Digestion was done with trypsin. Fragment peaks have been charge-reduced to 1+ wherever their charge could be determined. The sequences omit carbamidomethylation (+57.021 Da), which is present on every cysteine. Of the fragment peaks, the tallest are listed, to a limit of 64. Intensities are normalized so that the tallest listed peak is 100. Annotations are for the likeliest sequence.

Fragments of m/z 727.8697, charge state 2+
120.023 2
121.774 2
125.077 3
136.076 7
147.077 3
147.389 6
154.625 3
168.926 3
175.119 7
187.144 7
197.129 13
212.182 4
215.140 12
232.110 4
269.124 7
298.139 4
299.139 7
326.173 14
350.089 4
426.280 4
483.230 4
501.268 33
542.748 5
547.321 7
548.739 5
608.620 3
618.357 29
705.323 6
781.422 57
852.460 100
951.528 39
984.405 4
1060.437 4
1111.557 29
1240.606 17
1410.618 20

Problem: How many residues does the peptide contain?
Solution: It contains 13 residues.

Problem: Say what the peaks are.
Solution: 175.119 is y1, 547.321 is y5, 618.357 is y6, 781.422 is y7, 852.460 is y8, 951.528 is y9, 1111.557 is y10, 1240.606 is y11, 215.140 is b2, 197.129 is b2-H2O, 326.173 is b3-H2O, 187.144 is a2, 136.076 is immonium Y

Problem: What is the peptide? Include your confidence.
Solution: LTECVAYASLATR
Est. probability: 0.99

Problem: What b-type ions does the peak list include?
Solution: b2.

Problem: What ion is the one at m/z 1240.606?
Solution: The ion observed at m/z 1240.606 is y11. It represents the last 11 residues (ECVAYASLATR), charge 1+.

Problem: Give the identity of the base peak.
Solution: m/z: 852.460 | Ion: y8 | Description: the last 8 residues (AYASLATR), charge 1+

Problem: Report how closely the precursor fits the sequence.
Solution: The calculated m/z equals 727.8690; accordingly, the error equals +0.9 ppm.